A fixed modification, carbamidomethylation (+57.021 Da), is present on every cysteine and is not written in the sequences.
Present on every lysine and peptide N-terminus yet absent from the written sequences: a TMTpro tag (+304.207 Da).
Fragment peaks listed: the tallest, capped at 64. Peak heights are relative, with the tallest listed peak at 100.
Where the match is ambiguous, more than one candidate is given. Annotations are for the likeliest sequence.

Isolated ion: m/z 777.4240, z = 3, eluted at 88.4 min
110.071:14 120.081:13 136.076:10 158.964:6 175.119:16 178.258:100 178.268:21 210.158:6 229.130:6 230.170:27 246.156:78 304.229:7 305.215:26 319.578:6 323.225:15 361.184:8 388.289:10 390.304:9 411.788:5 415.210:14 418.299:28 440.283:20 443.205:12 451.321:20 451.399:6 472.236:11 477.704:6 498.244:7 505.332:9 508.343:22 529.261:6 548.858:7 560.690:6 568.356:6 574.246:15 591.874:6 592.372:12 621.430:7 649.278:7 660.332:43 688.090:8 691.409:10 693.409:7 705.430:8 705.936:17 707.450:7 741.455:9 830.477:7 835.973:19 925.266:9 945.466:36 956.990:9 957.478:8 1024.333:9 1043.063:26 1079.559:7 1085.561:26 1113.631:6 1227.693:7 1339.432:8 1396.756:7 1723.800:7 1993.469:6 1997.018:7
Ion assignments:
  175.119 y1 +R
  246.156 y2 +A
  361.184 y3 +D
  660.332 y6 +LGE
  945.466 y9 +GLD
  956.990 y14++
  418.299 b1 +I
  505.332 b2 +S
  691.409 b3 +W
  693.409 b6++ +FKN[Deamidated]
  835.973 b9++ +GLD
  1043.063 b13++
  229.130 y2-NH3
  390.304 a1
  120.081 immonium F
  305.215 intact tag
Peptide: ISWFKN[Deamidated]GLDLGEDAR (0.99)
Monoisotopic mass: 2329.2563 Da; Error: -2.6 ppm; Cleavages seen: 8 of 14

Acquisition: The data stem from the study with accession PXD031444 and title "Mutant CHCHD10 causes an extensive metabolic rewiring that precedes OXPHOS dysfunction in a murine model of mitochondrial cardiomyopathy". Sample origin: Mus musculus. Recorded for this sample: material: heart. Proteolytic enzyme: trypsin. Run on Orbitrap Fusion Lumos, fragmented with HCD.